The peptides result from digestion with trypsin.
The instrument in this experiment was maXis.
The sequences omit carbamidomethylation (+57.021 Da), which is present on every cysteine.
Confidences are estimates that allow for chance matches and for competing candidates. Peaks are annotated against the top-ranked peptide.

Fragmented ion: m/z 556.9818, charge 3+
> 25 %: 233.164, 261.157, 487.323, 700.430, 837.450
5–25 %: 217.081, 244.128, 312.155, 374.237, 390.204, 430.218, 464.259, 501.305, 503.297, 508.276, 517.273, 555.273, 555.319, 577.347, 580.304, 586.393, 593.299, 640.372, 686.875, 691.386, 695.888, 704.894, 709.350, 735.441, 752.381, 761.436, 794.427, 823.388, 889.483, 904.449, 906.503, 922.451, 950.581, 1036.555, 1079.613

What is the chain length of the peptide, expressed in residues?
Number of residues: 14.

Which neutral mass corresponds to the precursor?
Take the m/z, subtract 1.00728, multiply what remains by 3, and you get 1667.924 Da.

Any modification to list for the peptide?
No modifications to list.

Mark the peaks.
233.164  a(2)
261.157  b(2)
700.430  y(6)
487.323  y(4)
374.237  y(3)
695.888  b(12)-H2O 2+
950.581  y(8)
244.128  y(2)-NH3
704.894  b(12) 2+
586.393  y(5)
640.372  y(11) 2+
1079.613  y(9)
390.204  b(3)
761.436  y(13) 2+
464.259  int. LHNV
217.081  int. ES

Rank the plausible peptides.
FLESLELHNVLLNK
Reliability: confident

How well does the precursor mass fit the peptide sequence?
The error is -0.7 ppm relative to the theoretical m/z of 556.9822.